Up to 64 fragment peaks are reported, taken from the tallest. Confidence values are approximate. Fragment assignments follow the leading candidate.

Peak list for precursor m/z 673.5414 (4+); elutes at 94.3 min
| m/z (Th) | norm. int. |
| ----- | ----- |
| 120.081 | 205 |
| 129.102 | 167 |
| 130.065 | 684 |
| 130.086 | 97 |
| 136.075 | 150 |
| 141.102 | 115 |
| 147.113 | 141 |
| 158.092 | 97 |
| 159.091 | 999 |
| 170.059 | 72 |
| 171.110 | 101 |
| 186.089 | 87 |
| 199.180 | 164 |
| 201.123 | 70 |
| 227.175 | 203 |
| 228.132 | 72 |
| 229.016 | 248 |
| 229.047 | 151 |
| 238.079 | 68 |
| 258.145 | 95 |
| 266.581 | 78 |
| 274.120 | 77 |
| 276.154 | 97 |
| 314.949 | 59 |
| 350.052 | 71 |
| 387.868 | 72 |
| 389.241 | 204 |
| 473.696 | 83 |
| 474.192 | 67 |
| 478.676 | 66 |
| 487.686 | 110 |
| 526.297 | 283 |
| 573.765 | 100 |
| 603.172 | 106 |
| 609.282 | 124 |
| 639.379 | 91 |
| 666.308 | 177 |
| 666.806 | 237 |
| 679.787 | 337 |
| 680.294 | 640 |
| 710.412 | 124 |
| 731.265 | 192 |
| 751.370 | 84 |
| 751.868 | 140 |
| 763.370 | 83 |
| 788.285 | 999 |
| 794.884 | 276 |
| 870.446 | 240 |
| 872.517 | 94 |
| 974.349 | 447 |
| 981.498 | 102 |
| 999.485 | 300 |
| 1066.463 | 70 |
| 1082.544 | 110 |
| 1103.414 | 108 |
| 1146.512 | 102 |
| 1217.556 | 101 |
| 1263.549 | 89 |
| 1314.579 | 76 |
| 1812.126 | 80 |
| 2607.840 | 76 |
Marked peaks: 147.113 is y1+ +K, 276.154 is y2+ +E, 389.241 is y3+ +L, 526.297 is y4+ +H, 639.379 is y5+ +L, 710.412 is y6+ +A, 870.446 is y7+ +C[Carbamidomethyl], 999.485 is y8+ +E, 1146.512 is y9+ +M[Oxidation], 573.765 is y9++, 1217.556 is y10+ +A, 609.282 is y10++, 666.308 is y11++ +N, 751.370 is y13++ +GL, 794.884 is y14++ +S, 788.285 is b6+, 974.349 is b7+ +W, 487.686 is b7++, 1103.414 is b8+ +E, 129.102 is y1-H2O+, 130.086 is y1-NH3+, 258.145 is y2-H2O+, 981.498 is y8-H2O+, 1314.579 is y11-NH3+, 478.676 is b7-H2O++, 171.110 is GL internal, 228.132 is LN internal, 159.091 is immonium W, 666.806 is y11++ isotope, 751.868 is y13++ isotope
Peptide candidates: {"KPD[Carbamidomethyl]C[Carbamidomethyl]DDWESGLNAM[Oxidation]EC[Carbamidomethyl]ALHLEK": "very low", "KPDC[Carbamidomethyl]D[Carbamidomethyl]DWESGLNAM[Oxidation]EC[Carbamidomethyl]ALHLEK": "very low", "KPDC[Carbamidomethyl]DD[Carbamidomethyl]WESGLNAM[Oxidation]EC[Carbamidomethyl]ALHLEK": "very low", "[Carbamidomethyl]-KPDC[Carbamidomethyl]DDWESGLNAM[Oxidation]EC[Carbamidomethyl]ALHLEK": "very low"}
Too few site-determining ions to place the modification firmly.
Neutral mass: 2690.136 Da

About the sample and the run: Sample species: Homo sapiens. Protease: trypsin. Fragmentation by HCD; spectra measured on Orbitrap Eclipse.